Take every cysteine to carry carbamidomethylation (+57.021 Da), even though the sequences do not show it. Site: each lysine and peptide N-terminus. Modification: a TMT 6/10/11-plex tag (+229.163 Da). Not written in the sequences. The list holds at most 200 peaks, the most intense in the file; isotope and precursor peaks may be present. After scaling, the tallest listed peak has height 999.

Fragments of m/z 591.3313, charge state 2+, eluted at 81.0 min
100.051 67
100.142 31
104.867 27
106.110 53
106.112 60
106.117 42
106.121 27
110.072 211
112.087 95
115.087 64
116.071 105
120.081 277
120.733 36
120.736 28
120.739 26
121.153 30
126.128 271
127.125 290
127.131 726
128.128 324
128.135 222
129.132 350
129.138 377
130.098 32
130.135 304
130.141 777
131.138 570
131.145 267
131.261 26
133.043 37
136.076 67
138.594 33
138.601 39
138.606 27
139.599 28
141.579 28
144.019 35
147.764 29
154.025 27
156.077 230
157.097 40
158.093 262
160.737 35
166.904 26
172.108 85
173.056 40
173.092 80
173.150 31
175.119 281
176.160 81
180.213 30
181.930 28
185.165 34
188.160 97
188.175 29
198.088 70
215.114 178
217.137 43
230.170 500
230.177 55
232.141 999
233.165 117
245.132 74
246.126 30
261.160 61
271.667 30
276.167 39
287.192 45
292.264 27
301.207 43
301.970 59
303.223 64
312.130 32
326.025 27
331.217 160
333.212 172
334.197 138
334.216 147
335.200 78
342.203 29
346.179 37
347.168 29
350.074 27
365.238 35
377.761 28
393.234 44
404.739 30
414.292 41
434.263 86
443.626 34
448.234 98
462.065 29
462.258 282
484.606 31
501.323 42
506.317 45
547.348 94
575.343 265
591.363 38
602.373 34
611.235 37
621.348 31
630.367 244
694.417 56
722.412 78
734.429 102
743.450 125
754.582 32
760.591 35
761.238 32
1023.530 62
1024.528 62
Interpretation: TMLFLDGR (very strong)
Formula: C50[13C]4H89N12[15N]O14S
Error: +0.3 ppm
Matched intensity: 63%
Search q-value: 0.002
Precursor neutral mass: 1180.648 Da
Order taken from the database: none
Peaks accounted for:
- y2+, 232.141
- reporter ion, 130.141
- reporter ion, 127.131
- reporter ion, 131.138
- intact tag, 230.170
- reporter ion, 129.138
- reporter ion, 129.132
- reporter ion, 128.128
- reporter ion, 130.135
- reporter ion, 127.125
- b2+, 462.258
- y1+, 175.119
- imm F, 120.081
- reporter ion, 126.128
- reporter ion, 131.145
- b3+, 575.343
- y1-NH3+, 158.093
- reporter ion, 128.135
- y2-NH3+, 215.114
- b1+, 331.217
- imm R-NH3, 112.087
- a3+, 547.348
- a2+, 434.263
- b4+, 722.412
- a1+, 303.223
- a4+, 694.417
- y3+, 347.168

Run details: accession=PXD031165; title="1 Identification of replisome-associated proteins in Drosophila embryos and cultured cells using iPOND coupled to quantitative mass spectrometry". The sample analysed here came from Drosophila melanogaster. The sample: material: whole embryos; time: 3-5 h after egg laying (post-MZT); extract: iPOND streptavidin pull-down of EdU-labelled nascent chromatin; multiplexed conditions: EdU pulse and thymidine chase replicates. Proteolytic enzyme: trypsin. MS/MS fragmentation: HCD.